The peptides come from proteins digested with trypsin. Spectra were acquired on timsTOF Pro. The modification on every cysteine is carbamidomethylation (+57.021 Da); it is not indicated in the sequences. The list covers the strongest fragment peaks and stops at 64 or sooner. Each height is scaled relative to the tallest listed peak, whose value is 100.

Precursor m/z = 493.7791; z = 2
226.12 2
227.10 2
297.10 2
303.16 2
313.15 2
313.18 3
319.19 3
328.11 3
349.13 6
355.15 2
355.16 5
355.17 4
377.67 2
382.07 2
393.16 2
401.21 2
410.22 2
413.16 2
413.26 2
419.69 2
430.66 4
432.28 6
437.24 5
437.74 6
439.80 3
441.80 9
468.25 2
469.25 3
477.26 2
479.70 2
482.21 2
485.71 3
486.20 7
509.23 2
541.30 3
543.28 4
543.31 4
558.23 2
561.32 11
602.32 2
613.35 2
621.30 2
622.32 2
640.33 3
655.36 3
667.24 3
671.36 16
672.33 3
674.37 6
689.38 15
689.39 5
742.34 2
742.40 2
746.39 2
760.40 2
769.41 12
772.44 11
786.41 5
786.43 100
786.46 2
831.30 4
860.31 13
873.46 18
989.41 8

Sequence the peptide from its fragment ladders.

Neutral precursor mass: 985.544 Da, from m/z 493.7791 at charge 2+.

y series | from C-terminus | start H2O + H+ (19.018):
y 319.19: +300.17 = residues left unassigned
y 432.28: +113.09 = L/I
y 561.32: +129.04 = E
y 689.38: +128.06 = Q
y 786.43: +97.05 = P
y 873.46: +87.03 = S
Intact peptide (MH+) less the final y ion: 113.09 = L/I

Putting the steps together: LSPQEL(300.17 Da). This is not a full sequence. Leu and Ile weigh the same, so both are written L.

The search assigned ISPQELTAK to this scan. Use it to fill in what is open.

TAK accounts for the 300.17 gap (calc. 300.180).
Its calculated mass is 985.544 Da, and the precursor gives 985.544.

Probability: 99%
Explained peaks:
m/z 226.12: int PQ
m/z 313.15: int SPQ
m/z 319.19: y(3)
m/z 355.16: int PQE
m/z 432.28: y(4)
m/z 437.24: y(8)^2
m/z 543.31: y(5)-18
m/z 561.32: y(5)
m/z 640.33: int PQELTA
m/z 671.36: y(6)-18
m/z 689.38: y(6)
m/z 769.41: b(7)
m/z 786.43: y(7)
m/z 873.46: y(8)